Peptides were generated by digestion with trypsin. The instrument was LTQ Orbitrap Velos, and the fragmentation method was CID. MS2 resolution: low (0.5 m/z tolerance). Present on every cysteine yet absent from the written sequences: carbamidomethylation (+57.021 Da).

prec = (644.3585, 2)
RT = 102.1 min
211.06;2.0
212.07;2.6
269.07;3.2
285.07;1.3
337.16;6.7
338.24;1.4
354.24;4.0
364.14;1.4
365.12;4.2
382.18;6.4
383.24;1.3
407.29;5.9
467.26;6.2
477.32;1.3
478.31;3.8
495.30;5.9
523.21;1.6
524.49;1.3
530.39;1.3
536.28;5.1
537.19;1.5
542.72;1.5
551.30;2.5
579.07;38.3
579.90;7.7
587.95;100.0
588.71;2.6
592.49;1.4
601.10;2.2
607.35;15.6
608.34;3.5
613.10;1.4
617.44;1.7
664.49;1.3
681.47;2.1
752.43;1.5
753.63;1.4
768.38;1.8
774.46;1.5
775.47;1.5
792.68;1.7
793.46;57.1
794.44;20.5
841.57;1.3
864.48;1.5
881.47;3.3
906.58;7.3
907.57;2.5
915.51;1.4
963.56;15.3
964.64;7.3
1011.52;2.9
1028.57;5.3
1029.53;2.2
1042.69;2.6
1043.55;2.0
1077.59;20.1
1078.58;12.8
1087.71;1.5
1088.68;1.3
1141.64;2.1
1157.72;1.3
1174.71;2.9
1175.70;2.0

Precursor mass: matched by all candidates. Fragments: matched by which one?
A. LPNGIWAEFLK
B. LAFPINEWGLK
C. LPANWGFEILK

(A)

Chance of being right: 99%
Assigned peaks:
* 354.24 = a4+
* 365.12 = b4-NH3+
* 382.18 = b4+
* 383.24 = b4+ isotope
* 407.29 = y3+
* 467.26 = a5+
* 478.31 = b5-NH3+
* 495.30 = b5+
* 536.28 = y4+
* 537.19 = y4+ isotope
* 579.07 = y10-H2O++
* 587.95 = y10++
* 607.35 = y5+
* 608.34 = y5+ isotope
* 681.47 = b6+
* 752.43 = b7+
* 793.46 = y6+
* 794.44 = y6+ isotope
* 881.47 = b8+
* 906.58 = y7+
* 907.57 = y7+ isotope
* 963.56 = y8+
* 964.64 = y8+ isotope
* 1011.52 = b9-NH3+
* 1028.57 = b9+
* 1029.53 = b9+ isotope
* 1077.59 = y9+
* 1078.58 = y9+ isotope
* 1141.64 = b10+
* 1174.71 = y10+
* 1175.70 = y10+ isotope